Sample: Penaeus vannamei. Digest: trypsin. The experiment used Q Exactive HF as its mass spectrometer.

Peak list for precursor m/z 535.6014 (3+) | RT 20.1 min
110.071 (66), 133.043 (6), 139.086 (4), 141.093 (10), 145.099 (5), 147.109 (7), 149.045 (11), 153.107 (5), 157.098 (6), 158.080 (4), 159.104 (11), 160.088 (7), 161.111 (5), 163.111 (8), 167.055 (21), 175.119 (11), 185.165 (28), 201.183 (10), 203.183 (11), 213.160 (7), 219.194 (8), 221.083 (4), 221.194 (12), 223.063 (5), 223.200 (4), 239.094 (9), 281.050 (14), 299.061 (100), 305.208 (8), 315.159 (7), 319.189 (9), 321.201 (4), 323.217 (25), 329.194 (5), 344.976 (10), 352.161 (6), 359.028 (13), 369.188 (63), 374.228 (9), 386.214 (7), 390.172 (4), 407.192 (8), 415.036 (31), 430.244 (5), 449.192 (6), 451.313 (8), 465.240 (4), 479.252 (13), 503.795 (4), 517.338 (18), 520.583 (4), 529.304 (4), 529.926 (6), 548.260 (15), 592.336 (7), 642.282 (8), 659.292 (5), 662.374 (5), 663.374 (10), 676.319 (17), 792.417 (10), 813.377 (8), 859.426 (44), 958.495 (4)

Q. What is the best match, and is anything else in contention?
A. {"[iTRAQ8plex]-C[Propionamide]IAEHQVC[Carbamidomethyl]NR": "90%"}

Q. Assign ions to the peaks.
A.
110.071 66 imm(H)
133.043 6 imm(C(cam))
139.086 4 ?
141.093 10 ?
145.099 5 ?
147.109 7 ?
149.045 11 ?
153.107 5 ?
157.098 6 ?
158.080 4 ?
159.104 11 ?
160.088 7 ?
161.111 5 ?
163.111 8 ?
167.055 21 ?
175.119 11 y1
185.165 28 ?
201.183 10 ?
203.183 11 ?
213.160 7 ?
219.194 8 ?
221.083 4 ?
221.194 12 ?
223.063 5 ?
223.200 4 ?
239.094 9 ?
281.050 14 ?
299.061 100 ?
305.208 8 ?
315.159 7 ?
319.189 9 ?
321.201 4 ?
323.217 25 ?
329.194 5 ?
344.976 10 ?
352.161 6 ?
359.028 13 ?
369.188 63 ?
374.228 9 ?
386.214 7 ?
390.172 4 ?
407.192 8 y6^2
415.036 31 ?
430.244 5 ?
449.192 6 y3
451.313 8 ?
465.240 4 b5^2
479.252 13 b1
503.795 4 ?
517.338 18 ?
520.583 4 ?
529.304 4 ?
529.926 6 parent-NH3^3
548.260 15 y4
592.336 7 b2
642.282 8 ?
659.292 5 y5-NH3
662.374 5 ?
663.374 10 b3
676.319 17 y5
792.417 10 b4
813.377 8 y6
859.426 44 ?
958.495 4 ?